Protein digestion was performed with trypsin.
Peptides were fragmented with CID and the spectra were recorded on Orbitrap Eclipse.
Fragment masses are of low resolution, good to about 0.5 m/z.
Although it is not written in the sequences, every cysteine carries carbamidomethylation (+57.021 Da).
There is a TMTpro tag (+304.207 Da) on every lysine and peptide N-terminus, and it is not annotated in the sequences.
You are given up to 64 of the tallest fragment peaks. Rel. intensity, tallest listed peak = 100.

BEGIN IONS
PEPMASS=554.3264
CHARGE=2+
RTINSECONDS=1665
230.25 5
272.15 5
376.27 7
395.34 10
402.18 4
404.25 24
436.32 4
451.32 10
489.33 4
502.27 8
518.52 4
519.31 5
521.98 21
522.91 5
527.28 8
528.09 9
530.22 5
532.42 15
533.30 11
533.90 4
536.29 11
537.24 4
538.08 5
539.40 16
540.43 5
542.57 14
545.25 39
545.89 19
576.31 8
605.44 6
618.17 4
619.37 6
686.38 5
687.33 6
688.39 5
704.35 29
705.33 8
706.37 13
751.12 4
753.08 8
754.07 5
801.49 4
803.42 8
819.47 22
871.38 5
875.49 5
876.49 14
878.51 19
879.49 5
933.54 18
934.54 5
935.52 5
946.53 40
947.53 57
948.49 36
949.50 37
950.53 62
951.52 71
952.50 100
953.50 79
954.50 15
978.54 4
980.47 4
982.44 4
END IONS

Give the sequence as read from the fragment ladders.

Precursor m/z 554.3264 at 2+ works out to 1106.638 Da neutral mass.

From a start of water plus a proton (19.018), the y ions read from the C-terminal end:
y? 402.18: +383.16 = an unread stretch
y? 489.33: +87.15 = S
y? 576.31: +86.98 = S
y? 704.35: +128.04 = Q
From the end of the y ladder to the whole peptide (MH+): 403.30 = V with the terminal +304.21

Beginning at a proton (1.007), read the b ions from the N-terminus:
b1 404.25: +403.24 = V with the terminal +304.21
b2 532.42: +128.17 = Q
b3 619.37: +86.95 = S
b4 706.37: +87.00 = S
b5 819.47: +113.10 = L/I
b6 876.49: +57.02 = G
b7 933.54: +57.05 = G
Final b -> MH+ less water: 156.09 = R

Peptide: VQSSLGGR | calculated mass: 1106.637 Da. The mass differences alone cannot distinguish L from I.

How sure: almost certain, 99%
Peak annotations:
ion	m/z
y3-NH3	272.15
a1	376.27
y4	402.18
b1	404.25
y5	489.33
b2	532.42
precursor-H2O(2+)	545.25
y6	576.31
b3	619.37
y7-H2O	686.38
y7-NH3	687.33
y7	704.35
y7 13C	705.33
b4	706.37
b5-H2O	801.49
b5	819.47
b6	876.49
b7	933.54
b7 13C	934.54